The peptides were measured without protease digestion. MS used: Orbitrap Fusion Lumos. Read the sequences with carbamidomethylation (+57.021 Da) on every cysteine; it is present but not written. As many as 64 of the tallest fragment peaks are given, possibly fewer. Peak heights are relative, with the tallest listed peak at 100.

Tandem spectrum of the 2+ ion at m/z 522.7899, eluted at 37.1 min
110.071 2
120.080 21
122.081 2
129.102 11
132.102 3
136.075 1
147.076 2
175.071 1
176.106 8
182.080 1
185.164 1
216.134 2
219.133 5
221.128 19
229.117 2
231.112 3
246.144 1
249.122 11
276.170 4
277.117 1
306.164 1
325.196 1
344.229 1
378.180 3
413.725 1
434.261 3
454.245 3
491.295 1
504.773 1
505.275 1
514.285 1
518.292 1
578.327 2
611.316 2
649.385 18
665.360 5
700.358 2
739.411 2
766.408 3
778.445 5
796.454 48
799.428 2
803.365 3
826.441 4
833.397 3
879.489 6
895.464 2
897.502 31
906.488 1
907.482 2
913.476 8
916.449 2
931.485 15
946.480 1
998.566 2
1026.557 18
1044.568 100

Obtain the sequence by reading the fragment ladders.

Precursor: m/z 522.7899; charge: 2+; neutral mass: 1043.565 Da.

The y-ion series, read from the C-terminus, with a start of 19.018 (water plus a proton):
y1 132.102: +113.084 = L/I
y2 219.133: +87.031 = S
y3 306.164: +87.031 = S
y4 434.261: +128.097 = K
y6 649.385: +215.124 = tentatively K + S, order unknown
y7 796.454: +147.069 = F
y8 897.502: +101.048 = T
How far from the last y ion to MH+? 147.07 = F

Reading the b ions from the N-terminus, with a proton (1.007) as the start:
b2 249.122: +248.115 = tentatively F + T, order unknown
b? 611.316: +362.194 = an unassigned stretch
b? 739.411: +128.095 = K
b? 826.441: +87.030 = S
b? 913.476: +87.035 = S
Final b -> MH+ less water: 113.09 = L/I

Partial sequence: FTF[gap 215.124]KSSL. I and L are not distinguished.

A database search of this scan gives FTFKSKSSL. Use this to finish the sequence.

215.124 = KS (calculated 215.127)
The peptide's calculated mass is 1043.565 Da.

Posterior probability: 0.99
Annotation: 1044.568: prec, 796.454: y7, 897.502: y8, 120.080: immonium F, 221.128: a2, 649.385: y6, 249.122: b2, 913.476: b8, 879.489: y8-H2O, 219.133: y2, 778.445: y7-H2O, 276.170: internal FK, 826.441: b7, 231.112: b2-H2O, 378.180: b3-H2O, 132.102: y1, 434.261: y4, 895.464: b8-H2O, 216.134: internal KS, 611.316: b5, 739.411: b6, 147.076: internal SS-CO, 306.164: y3, 491.295: internal FKSK, 413.725: b7^2, 325.196: y6^2, 175.071: internal SS, 344.229: internal KSK